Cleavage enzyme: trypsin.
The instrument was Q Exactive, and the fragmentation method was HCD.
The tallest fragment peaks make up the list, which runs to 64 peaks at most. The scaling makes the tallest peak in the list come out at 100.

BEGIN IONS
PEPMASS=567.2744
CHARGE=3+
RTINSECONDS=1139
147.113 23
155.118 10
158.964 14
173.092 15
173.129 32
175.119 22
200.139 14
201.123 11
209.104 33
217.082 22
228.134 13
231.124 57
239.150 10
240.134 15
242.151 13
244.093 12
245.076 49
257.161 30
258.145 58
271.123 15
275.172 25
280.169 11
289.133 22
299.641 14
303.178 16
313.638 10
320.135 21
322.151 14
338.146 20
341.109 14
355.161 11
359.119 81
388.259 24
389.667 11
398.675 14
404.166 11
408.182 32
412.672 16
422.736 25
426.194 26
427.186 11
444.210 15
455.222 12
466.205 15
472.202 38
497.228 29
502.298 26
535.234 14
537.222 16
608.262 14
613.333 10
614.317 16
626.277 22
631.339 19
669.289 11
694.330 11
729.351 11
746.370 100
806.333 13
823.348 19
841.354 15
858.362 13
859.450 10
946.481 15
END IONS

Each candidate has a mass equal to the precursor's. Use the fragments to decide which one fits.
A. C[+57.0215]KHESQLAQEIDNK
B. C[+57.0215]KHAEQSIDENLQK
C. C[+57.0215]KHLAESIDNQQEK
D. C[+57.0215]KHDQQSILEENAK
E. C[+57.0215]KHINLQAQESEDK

Candidate B.

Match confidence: 99%
Ion assignments:
* 147.113 = y1
* 275.172 = y2
* 388.259 = y3
* 502.298 = y4
* 631.339 = y5
* 746.370 = y6
* 859.450 = y7
* 946.481 = y8
* 289.133 = b2
* 426.194 = b3
* 497.228 = b4
* 626.277 = b5
* 313.638 = b5²⁺
* 841.354 = b7
* 535.234 = b9²⁺
* 257.161 = y2-H2O
* 258.145 = y2-NH3
* 613.333 = y5-H2O
* 614.317 = y5-NH3
* 729.351 = y6-NH3
* 271.123 = b2-H2O
* 408.182 = b3-H2O
* 608.262 = b5-H2O
* 823.348 = b7-H2O
* 412.672 = b7-NH3²⁺
* 173.129 = int(SI-CO)
* 200.139 = int(NL-CO)
* 201.123 = int(SI)
* 209.104 = int(HA)
* 217.082 = int(DE-CO)
* 228.134 = int(NL)
* 242.151 = int(LQ)
* 244.093 = int(EN)
* 245.076 = int(DE)
* 320.135 = int(HAE-H2O)
* 338.146 = int(HAE)
* 341.109 = int(DEN-H2O)
* 359.119 = int(DEN)
* 444.210 = int(QSID)
* 466.205 = int(HAEQ)
* 472.202 = int(IDEN)